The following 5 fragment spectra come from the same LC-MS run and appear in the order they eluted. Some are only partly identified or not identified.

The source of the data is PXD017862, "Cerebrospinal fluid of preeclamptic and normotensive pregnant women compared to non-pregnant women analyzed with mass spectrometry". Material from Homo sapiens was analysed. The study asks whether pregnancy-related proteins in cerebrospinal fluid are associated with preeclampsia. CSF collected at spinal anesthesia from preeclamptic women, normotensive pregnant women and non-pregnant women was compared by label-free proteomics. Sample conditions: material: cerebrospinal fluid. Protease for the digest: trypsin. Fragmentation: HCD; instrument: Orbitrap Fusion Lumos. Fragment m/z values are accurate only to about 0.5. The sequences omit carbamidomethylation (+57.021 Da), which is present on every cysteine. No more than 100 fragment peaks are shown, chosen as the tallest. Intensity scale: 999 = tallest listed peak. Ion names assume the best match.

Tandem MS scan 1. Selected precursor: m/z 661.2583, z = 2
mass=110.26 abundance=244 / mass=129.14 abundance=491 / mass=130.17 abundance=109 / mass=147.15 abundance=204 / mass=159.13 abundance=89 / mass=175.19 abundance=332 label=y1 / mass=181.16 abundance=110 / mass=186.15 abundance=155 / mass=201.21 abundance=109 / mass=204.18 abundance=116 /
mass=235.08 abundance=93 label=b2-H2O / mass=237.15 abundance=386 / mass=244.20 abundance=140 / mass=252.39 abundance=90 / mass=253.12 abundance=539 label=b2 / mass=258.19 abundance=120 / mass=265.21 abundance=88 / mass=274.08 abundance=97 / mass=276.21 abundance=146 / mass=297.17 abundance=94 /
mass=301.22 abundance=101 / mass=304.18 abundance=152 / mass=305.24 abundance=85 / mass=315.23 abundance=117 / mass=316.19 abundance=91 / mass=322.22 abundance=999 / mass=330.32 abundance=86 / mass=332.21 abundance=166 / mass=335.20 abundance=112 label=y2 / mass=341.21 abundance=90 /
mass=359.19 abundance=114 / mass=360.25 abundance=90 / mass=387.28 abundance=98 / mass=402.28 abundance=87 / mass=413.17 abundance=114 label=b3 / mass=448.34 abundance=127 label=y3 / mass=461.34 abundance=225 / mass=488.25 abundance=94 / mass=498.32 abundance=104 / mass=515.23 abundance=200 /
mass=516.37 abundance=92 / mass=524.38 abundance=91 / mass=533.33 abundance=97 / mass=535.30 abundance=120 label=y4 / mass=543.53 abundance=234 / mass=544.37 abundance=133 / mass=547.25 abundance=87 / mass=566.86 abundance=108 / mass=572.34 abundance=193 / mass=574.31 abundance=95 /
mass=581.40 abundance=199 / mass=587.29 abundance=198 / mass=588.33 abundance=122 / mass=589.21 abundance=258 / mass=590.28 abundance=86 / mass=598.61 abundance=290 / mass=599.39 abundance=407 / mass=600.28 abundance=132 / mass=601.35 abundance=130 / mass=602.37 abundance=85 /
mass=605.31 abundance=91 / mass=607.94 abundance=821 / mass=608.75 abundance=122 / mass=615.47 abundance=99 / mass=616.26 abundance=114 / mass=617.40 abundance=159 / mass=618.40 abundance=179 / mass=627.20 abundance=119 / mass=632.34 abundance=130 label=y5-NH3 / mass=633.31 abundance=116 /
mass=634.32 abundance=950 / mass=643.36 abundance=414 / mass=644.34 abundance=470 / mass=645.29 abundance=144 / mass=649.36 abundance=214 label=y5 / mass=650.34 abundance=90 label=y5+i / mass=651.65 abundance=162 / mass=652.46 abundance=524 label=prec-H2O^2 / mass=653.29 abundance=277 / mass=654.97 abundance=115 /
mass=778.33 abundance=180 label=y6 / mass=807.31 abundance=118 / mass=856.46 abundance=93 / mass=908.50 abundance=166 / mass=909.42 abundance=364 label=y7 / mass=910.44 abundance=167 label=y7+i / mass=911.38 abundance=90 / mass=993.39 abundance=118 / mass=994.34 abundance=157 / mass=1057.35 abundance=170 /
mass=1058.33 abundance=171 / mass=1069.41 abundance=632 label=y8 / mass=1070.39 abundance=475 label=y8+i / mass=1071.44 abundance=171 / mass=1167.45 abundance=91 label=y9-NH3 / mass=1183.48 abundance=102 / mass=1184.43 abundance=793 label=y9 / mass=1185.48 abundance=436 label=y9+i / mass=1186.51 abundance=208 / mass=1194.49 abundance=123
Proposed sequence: HN[Deamidated]CMENSICR
Match probability: 0.99
Chemical formula: C49H80N18O19S3; Share of listed intensity explained: 27%; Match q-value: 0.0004; Observed mass: 1320.502 Da

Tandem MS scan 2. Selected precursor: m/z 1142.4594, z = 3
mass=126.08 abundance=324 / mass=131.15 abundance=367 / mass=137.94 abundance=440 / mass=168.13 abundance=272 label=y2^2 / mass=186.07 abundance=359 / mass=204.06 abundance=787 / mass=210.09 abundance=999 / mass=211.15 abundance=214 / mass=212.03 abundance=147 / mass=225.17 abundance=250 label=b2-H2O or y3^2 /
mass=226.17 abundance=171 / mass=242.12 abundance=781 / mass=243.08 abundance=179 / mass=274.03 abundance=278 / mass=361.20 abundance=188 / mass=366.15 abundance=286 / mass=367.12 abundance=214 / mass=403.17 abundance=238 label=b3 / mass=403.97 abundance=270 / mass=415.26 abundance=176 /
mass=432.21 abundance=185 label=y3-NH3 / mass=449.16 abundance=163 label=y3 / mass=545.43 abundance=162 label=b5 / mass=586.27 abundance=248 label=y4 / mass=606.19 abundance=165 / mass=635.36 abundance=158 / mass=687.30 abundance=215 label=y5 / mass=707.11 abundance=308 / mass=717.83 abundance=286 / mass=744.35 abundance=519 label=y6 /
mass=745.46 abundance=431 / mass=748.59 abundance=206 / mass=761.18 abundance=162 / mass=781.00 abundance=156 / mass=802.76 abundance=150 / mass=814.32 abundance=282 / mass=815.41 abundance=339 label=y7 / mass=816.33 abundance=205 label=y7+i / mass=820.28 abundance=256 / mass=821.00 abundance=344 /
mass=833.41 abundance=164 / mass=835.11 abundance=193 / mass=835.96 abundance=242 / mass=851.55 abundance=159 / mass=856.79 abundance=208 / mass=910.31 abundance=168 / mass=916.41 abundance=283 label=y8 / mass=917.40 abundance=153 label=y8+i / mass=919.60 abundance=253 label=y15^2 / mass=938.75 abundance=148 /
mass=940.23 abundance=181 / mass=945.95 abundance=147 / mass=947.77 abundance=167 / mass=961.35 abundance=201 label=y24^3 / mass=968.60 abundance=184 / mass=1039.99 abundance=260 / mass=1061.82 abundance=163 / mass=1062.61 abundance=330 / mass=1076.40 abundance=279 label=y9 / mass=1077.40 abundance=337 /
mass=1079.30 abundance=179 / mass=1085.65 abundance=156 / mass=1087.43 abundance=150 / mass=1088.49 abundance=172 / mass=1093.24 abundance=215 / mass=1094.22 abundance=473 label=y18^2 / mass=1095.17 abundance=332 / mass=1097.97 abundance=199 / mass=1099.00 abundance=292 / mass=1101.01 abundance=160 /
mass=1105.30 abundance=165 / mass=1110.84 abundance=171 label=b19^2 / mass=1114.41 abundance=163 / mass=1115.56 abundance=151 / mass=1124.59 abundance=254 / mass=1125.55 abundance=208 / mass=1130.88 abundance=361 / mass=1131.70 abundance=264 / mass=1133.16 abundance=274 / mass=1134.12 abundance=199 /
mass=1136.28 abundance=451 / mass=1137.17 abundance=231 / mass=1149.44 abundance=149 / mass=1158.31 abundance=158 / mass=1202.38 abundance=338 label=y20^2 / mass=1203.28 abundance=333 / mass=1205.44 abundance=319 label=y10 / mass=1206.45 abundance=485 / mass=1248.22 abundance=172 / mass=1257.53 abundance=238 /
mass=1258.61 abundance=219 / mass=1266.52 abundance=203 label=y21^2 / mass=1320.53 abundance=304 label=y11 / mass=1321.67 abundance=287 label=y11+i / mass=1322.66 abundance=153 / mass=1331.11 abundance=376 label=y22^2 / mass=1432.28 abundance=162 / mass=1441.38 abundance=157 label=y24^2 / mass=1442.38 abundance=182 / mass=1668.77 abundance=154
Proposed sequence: IQ[Deamidated]CAAGYEQSEHNVCQ[Deamidated]DIDECTAGTHNCR
Match probability: 0.60
Other candidates: IQ[Deamidated]CAAGYEQSEHN[Deamidated]VCQDIDECTAGTHNCR (confidence 0.25); IQ[Deamidated]CAAGYEQ[Deamidated]SEHNVCQDIDECTAGTHNCR (confidence 0.10)
Observed mass: 3424.356 Da

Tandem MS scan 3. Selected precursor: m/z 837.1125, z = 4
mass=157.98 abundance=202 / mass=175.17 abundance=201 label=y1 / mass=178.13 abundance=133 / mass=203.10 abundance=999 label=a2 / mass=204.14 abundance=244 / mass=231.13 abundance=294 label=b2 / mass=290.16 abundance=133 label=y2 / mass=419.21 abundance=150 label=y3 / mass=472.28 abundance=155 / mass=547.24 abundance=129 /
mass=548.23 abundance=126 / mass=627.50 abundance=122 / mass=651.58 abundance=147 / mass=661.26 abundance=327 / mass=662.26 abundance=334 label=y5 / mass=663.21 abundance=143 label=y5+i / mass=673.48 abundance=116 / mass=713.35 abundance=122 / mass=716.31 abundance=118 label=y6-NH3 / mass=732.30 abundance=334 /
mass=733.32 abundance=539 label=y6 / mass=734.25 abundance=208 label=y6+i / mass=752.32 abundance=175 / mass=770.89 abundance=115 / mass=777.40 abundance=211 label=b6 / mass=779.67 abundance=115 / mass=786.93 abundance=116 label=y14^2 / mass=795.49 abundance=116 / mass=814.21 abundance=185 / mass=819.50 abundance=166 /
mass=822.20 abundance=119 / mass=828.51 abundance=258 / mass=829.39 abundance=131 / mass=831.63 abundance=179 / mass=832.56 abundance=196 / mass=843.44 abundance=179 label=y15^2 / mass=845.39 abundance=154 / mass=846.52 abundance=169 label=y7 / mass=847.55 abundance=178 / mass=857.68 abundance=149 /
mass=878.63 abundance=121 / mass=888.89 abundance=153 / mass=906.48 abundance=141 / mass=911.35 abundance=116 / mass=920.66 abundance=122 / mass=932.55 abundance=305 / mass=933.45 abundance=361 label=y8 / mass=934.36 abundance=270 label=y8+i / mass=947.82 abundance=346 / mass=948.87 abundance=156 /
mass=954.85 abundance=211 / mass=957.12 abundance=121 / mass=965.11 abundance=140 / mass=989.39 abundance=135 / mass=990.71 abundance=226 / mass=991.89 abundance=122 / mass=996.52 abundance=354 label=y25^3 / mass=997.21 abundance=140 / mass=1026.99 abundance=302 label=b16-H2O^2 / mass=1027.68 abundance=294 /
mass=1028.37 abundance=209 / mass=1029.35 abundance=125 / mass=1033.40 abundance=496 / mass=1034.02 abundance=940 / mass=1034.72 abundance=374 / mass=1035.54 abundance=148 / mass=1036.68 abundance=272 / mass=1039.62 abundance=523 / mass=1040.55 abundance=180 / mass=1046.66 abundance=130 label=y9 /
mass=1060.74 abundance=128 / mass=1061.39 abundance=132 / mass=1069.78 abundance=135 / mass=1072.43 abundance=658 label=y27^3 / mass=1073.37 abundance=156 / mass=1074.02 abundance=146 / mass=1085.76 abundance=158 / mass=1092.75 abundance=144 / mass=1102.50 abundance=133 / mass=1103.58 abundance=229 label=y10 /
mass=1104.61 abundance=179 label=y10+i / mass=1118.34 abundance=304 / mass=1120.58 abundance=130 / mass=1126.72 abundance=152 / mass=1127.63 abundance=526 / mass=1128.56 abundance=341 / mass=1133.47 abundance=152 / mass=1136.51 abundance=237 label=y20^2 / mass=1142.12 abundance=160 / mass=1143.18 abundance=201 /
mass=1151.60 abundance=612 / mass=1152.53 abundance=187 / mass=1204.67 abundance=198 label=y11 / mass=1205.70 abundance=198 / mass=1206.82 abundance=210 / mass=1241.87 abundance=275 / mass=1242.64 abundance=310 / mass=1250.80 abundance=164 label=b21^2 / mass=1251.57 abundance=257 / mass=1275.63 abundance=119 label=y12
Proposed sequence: MVQEQ[Deamidated]CCHSQLEELHCATGISLANEQ[Deamidated]DR
Match probability: 0.30
Other candidates: MVQ[Deamidated]EQCCHSQLEELHCATGISLANEQ[Deamidated]DR (confidence 0.30); MVQEQCCHSQLEELHCATGISLANEQ[Deamidated]DR via the M+1 peak (confidence 0.20); MVQEQCCHSQ[Deamidated]LEELHCATGISLANEQ[Deamidated]DR (confidence 0.05)
Observed mass: 3344.421 Da

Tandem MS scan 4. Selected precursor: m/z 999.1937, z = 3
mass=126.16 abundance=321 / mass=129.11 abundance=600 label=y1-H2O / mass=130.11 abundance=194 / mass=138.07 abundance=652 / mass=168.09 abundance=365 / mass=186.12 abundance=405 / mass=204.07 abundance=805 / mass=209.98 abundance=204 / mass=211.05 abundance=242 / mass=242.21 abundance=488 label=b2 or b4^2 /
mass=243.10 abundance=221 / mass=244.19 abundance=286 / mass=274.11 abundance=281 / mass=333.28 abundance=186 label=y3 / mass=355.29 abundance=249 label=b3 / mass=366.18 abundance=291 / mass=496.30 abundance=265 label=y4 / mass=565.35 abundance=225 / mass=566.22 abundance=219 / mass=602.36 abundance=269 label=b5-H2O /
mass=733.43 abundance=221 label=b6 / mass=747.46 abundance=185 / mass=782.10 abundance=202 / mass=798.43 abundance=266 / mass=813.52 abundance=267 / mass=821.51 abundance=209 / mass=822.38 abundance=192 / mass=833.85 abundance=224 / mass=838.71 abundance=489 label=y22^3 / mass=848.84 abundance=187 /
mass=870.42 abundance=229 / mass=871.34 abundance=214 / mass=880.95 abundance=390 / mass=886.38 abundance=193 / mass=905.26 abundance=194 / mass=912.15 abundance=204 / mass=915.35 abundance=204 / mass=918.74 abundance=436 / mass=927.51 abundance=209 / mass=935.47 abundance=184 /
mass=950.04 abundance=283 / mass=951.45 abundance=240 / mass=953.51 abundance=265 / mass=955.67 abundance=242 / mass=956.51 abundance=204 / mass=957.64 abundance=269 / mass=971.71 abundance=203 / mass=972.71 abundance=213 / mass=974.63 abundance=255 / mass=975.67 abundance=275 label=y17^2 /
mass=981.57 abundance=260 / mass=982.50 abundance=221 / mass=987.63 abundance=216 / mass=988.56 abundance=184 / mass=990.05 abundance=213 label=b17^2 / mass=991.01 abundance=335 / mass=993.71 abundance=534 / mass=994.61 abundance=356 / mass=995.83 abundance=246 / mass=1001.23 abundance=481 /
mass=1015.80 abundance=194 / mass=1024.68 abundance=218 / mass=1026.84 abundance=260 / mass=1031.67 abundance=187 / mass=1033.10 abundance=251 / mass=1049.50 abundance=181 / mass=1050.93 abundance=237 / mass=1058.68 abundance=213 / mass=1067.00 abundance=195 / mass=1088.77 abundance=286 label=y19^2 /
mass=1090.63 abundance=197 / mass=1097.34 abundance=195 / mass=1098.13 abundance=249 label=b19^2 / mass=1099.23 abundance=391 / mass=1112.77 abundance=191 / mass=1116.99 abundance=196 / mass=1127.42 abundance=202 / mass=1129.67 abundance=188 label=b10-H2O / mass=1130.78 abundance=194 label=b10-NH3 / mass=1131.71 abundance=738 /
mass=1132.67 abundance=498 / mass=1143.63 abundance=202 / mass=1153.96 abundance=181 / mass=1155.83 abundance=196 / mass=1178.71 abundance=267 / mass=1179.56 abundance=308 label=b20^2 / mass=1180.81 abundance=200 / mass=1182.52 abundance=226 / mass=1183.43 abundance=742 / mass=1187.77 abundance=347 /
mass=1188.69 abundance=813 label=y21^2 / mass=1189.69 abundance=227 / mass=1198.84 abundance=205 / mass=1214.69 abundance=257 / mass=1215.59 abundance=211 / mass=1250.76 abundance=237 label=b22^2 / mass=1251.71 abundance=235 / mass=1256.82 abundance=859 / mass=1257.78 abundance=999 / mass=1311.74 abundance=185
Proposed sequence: LQLKHLSLLTTLSN[Deamidated]RVCSQ[Deamidated]YAAYGEK
Match probability: 0.45
Other candidates: LQLKHLSLLTTLSN[Deamidated]RVCSQYAAYGEK via the M+1 peak (confidence 0.35); LQLKHLSLLTTLSNRVCSQ[Deamidated]YAAYGEK via the M+1 peak (confidence 0.05)
Observed mass: 2994.559 Da

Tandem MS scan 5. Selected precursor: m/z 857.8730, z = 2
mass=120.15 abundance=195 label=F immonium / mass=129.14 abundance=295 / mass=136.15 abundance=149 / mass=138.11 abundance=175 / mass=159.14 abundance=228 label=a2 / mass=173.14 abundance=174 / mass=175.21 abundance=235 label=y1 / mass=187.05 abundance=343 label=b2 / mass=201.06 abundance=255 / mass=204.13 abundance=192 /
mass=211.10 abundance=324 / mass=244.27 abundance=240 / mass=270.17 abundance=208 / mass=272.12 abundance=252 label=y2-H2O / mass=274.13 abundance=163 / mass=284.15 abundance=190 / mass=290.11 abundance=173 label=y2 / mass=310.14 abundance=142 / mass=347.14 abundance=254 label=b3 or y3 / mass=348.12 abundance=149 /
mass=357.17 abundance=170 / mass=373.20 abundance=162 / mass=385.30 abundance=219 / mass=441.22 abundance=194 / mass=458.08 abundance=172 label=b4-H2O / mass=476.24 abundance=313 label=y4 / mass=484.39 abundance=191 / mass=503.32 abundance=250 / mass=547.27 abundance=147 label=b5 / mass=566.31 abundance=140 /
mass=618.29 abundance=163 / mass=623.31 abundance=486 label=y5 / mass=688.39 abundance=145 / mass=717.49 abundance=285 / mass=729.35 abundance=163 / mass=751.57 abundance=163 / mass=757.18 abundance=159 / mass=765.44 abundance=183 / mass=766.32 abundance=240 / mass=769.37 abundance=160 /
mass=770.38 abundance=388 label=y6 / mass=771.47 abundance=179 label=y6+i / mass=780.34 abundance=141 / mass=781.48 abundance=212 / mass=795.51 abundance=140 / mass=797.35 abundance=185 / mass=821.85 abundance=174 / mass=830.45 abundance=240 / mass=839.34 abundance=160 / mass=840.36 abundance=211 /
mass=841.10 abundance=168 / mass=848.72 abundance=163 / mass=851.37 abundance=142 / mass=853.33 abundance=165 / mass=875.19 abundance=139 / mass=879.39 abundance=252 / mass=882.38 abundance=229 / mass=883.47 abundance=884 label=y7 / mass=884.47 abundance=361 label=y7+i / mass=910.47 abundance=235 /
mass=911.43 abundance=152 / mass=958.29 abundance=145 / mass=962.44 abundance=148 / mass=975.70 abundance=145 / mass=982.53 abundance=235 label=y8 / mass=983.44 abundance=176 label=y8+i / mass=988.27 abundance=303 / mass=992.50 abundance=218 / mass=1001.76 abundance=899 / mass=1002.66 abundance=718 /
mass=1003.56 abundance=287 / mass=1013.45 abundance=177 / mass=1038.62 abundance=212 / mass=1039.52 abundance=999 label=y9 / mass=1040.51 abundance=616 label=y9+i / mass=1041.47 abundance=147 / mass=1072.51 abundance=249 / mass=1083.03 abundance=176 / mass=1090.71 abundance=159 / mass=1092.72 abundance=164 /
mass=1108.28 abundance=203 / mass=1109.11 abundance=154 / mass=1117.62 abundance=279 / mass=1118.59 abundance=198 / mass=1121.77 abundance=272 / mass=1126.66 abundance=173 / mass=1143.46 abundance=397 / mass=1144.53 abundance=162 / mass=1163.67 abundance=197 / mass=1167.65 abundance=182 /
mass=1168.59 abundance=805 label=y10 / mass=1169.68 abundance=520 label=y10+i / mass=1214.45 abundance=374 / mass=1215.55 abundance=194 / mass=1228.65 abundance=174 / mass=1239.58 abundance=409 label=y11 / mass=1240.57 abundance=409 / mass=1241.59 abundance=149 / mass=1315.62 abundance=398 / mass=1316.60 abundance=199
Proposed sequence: GECQ[Deamidated]AEGVLFFQ[Deamidated]GDR
Match probability: 0.85
Chemical formula: C73H107N19O27S; Share of listed intensity explained: 33%; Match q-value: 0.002; Observed mass: 1713.731 Da